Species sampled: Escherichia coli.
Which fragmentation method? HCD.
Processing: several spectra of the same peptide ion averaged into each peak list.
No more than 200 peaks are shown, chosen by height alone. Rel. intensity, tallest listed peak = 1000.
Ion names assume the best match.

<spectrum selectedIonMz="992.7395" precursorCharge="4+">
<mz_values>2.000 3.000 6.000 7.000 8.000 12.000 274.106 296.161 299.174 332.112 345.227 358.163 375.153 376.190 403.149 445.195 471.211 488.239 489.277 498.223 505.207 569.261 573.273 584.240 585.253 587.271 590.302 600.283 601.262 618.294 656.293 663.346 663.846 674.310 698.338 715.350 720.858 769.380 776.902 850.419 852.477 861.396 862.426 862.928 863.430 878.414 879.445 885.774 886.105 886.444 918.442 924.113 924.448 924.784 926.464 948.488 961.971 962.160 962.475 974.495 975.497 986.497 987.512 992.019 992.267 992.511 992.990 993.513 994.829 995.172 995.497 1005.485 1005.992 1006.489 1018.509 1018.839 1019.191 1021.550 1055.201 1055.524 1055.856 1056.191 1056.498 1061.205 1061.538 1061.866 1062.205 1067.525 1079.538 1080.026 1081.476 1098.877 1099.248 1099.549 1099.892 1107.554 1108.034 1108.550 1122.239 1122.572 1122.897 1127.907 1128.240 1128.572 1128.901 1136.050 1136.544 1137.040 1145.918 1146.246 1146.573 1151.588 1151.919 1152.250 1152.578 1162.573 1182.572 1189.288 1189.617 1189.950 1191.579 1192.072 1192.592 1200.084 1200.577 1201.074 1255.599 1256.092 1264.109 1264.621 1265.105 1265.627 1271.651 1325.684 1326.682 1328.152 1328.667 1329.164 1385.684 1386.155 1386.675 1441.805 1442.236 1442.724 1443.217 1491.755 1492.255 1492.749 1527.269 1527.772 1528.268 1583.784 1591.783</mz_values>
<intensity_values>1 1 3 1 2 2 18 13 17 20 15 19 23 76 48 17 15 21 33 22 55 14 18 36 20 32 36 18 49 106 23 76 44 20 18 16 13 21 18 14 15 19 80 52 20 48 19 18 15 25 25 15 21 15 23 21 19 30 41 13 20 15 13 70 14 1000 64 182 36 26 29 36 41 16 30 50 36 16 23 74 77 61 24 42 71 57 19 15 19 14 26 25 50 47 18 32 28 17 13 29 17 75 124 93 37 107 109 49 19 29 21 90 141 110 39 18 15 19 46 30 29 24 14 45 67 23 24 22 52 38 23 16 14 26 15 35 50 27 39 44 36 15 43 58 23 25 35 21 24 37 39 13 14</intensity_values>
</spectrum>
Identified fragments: 1151.919 -> y30³⁺ 13C, 1128.240 -> y29³⁺ 13C, 1152.250 -> y30³⁺ 13C2, 1136.544 -> y19²⁺ 13C, 1136.050 -> y19²⁺, 1128.572 -> y29³⁺ 13C2, 1151.588 -> y30³⁺, 862.426 -> y13²⁺, 663.346 -> y10²⁺, 1127.907 -> y29³⁺, 1061.538 -> y27³⁺ 13C, 1200.577 -> y20²⁺ 13C, 1442.724 -> y24²⁺ 13C, 1061.866 -> y27³⁺ 13C2, 862.928 -> y13²⁺ 13C, 1264.109 -> y21²⁺, 1328.667 -> y22²⁺ 13C, 1018.839 -> y26³⁺ 13C, 1137.040 -> y19²⁺ 13C2, 403.149 -> b4, 1189.617 -> y31³⁺ 13C, 1200.084 -> y20²⁺, 663.846 -> y10²⁺ 13C, 1442.236 -> y24²⁺, 1061.205 -> y27³⁺, 1005.992 -> y16²⁺ 13C, 962.475 -> y15²⁺ 13C, 1385.684 -> y23²⁺, 1528.268 -> y26²⁺ 13C2, 1152.578 -> y30³⁺ 13C3, 1264.621 -> y21²⁺ 13C, 1527.772 -> y26²⁺ 13C, 1128.901 -> y29³⁺ 13C3, 1005.485 -> y16²⁺, 994.829 -> y25³⁺, 1492.255 -> y25²⁺ 13C, 1328.152 -> y22²⁺, 1107.554 -> y18²⁺, 587.271 -> b6, 1018.509 -> y26³⁺, 1189.950 -> y31³⁺ 13C2, 1191.579 -> y20-NH3²⁺, 995.497 -> y25³⁺ 13C2, 1329.164 -> y22²⁺ 13C2, 995.172 -> y25³⁺ 13C, 1325.684 -> y10, 1098.877 -> y28³⁺, 886.444 -> y22³⁺ 13C2, 1491.755 -> y25²⁺, 1192.072 -> y20-NH3²⁺ 13C, 1527.269 -> y26²⁺, 1255.599 -> b24-H2O²⁺, 375.153 -> a4, 1443.217 -> y24²⁺ 13C2, 1201.074 -> y20²⁺ 13C2, 1265.105 -> y21²⁺ 13C2, 656.293 -> b7-H2O, 926.464 -> y14²⁺, 1256.092 -> b24-H2O²⁺ 13C, 498.223 -> b5-H2O, 924.448 -> y23³⁺ 13C, 1492.749 -> y25²⁺ 13C2, 769.380 -> b8-H2O, 863.430 -> y13²⁺ 13C2, 674.310 -> b7, 585.253 -> int. PWDW, 332.112 -> int. SDE, 961.971 -> y15²⁺, 1189.288 -> y31³⁺, 1062.205 -> y27³⁺ 13C3, 358.163 -> int. DEL, 776.902 -> b15-NH3²⁺, 885.774 -> y22³⁺, 1162.573 -> b23-H2O²⁺, 274.106 -> b3, 445.195 -> int. SDEL, 299.174 -> int. QAV, 1265.627 -> y21²⁺ 13C3, 1006.489 -> y16²⁺ 13C2, 1326.682 -> y10 13C, 986.497 -> b10, 886.105 -> y22³⁺ 13C, 924.784 -> y23³⁺ 13C2, 1067.525 -> b11-H2O, 924.113 -> y23³⁺, 1192.592 -> y20-NH3²⁺ 13C2, 569.261 -> b6-H2O, 720.858 -> y11²⁺, 987.512 -> b10 13C
Candidate peptides:
  ASDELASIQAVIDKQQGGFSAQPWDWAFYAEQVRR (99%)
Mods: none
Theoretical neutral mass: 3966.9289 Da
Intensity explained: 53%
Order not fixed by the main ion series: A1-D3, G18-F19, P23-W24, W26-R35